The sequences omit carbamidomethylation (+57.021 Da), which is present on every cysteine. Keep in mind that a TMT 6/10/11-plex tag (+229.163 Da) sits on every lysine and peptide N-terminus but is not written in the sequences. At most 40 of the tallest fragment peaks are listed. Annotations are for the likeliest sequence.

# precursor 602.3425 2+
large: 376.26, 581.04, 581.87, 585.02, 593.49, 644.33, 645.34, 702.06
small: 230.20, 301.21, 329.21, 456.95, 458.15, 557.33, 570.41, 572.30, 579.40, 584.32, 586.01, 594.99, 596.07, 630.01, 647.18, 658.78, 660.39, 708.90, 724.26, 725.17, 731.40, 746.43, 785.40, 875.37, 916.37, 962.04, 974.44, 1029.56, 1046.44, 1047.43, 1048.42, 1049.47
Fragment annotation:
y5 647.18
y6 +V 746.43
y7 +E 875.37
b1 +V 329.21
b2 +E 458.15
b3 +V 557.33
b5 +PM 785.40
b6 +M 916.37
b7 +L 1029.56
a1 301.21
p-H2O(2+) 593.49
Best match: VEVPMMLR
How sure: secure
PTMs: only the fixed ones
Precursor error: -1.1 ppm
Protein: Tyrosine-protein phosphatase non-receptor type 14 (PTPN14, Q15678)
Location: 1147-1154
Precursor neutral mass: 1202.670 Da

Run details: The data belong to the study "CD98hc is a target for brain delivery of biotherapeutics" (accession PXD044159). The origin of the sample is Homo sapiens. Enzyme used for proteolysis: trypsin. Instrument: Orbitrap Fusion, CID. Fragment masses are of low resolution, good to about 0.5 m/z.